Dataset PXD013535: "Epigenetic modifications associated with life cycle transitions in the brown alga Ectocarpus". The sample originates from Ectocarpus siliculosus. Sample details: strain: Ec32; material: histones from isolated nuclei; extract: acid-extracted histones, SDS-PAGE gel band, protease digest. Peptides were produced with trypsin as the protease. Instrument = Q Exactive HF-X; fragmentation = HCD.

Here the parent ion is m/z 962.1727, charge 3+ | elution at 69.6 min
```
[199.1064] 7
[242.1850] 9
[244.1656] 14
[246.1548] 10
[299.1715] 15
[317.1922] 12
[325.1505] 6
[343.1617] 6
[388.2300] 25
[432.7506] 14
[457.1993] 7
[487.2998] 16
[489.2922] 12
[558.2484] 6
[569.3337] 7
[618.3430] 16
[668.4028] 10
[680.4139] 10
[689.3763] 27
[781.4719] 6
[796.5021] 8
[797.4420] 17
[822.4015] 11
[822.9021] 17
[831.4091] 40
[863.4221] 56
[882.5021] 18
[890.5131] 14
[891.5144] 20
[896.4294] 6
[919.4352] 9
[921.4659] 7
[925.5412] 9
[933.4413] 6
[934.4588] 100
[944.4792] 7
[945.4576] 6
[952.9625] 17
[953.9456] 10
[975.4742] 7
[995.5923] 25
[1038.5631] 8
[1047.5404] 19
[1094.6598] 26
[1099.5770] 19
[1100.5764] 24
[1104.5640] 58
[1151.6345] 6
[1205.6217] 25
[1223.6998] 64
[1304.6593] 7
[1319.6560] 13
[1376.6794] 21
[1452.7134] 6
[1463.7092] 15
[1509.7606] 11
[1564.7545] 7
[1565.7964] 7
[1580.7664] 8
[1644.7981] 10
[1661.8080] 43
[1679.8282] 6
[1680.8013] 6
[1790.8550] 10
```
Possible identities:
* GQIKPGVTTLVEPTSGNTGIAC[Propionamide]AMVAAAR | 90%
Molecular formula: C122H210N36O40S2 | Theoretical neutral mass: 2883.4946 Da | Precursor mass error: +0.6 ppm | Cleavages seen: 21 of 28 | From protein: Cysteine synthase (CYS, D7G5F6) | Protein's organism: Ectocarpus siliculosus | Stretches of unproven order: G1-I3, K4-V7, A28-R29
Fragment ions: 246.15 y2 +AR, 317.19 y3 +A, 388.23 y4 +A, 487.30 y5 +V, 618.34 y6 +M, 689.38 y7 +A, 863.42 y8 +C[Propionamide], 934.46 y9 +A, 1047.54 y10 +I, 1104.56 y11 +G, 1205.62 y12 +T, 1319.66 y13 +N, 1376.68 y14 +G, 1463.71 y15 +S, 1564.75 y16 +T, 1661.81 y17 +P, 831.41 y17^2+, 1790.86 y18 +E, 945.46 y19^2+ +V, 299.17 b3 +GQI, 680.41 b7, 882.50 b9 +TT, 995.59 b10 +L, 1094.66 b11 +V, 1223.70 b12 +E, 1644.80 y17-NH3, 822.40 y17-H2O^2+, 822.90 y17-NH3^2+, 432.75 b9-H2O^2+, 489.29 b10-H2O^2+, 199.11 int(PT), 242.19 int(IK), 343.16 int(PTSG), 558.25 int(PTSGNT), 569.33 int(PGVTTL)